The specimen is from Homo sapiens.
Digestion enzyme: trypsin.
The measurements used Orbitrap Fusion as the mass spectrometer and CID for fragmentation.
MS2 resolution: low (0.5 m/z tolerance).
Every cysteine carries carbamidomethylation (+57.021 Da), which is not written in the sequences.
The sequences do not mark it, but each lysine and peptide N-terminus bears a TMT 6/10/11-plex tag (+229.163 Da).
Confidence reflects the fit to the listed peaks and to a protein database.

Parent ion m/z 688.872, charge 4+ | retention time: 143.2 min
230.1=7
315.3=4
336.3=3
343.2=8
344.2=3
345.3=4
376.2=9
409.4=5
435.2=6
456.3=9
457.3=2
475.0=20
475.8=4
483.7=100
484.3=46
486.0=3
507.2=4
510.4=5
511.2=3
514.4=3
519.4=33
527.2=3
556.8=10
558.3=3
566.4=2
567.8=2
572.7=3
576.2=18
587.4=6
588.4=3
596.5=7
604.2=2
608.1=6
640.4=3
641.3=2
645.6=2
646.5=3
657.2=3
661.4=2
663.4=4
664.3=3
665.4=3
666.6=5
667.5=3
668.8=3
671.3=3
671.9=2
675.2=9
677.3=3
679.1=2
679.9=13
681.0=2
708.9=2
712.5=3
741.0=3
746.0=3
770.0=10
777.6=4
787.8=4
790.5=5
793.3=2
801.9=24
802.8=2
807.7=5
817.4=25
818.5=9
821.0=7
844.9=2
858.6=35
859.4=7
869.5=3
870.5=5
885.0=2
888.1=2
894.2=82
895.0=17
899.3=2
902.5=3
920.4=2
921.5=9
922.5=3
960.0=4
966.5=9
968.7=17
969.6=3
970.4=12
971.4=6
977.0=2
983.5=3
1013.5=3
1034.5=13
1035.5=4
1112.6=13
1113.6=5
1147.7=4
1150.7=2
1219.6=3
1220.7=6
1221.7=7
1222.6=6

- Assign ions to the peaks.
  376.2 y1, 483.7 y7++, 519.4 y8++, 556.8 b8++, 558.3 b3-H2O, 576.2 b3, 668.8 y10++, 675.2 y4, 801.9 b12++, 817.4 b5, 818.5 b5 isotope, 821.0 y13++, 858.6 b13++, 869.5 y6, 870.5 y14++, 894.2 b14++, 966.5 y7, 968.7 y16++, 1013.5 b7, 1112.6 b8, 1113.6 b8 isotope, 1150.7 y9

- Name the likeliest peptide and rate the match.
  MQSLQPVVSCGWLAPPPNGQK (very strong)

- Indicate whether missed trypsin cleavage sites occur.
  No missed cleavages.

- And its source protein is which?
  Sushi domain-containing protein 2 (SUSD2, Q9UGT4), residues 716 to 736.

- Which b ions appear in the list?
  b3, b5, b7, b8, b12, b13 and b14.

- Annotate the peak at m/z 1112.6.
  The identity of the m/z 1112.6 peak is b8: the first 8 residues (MQSLQPVV), charge 1+.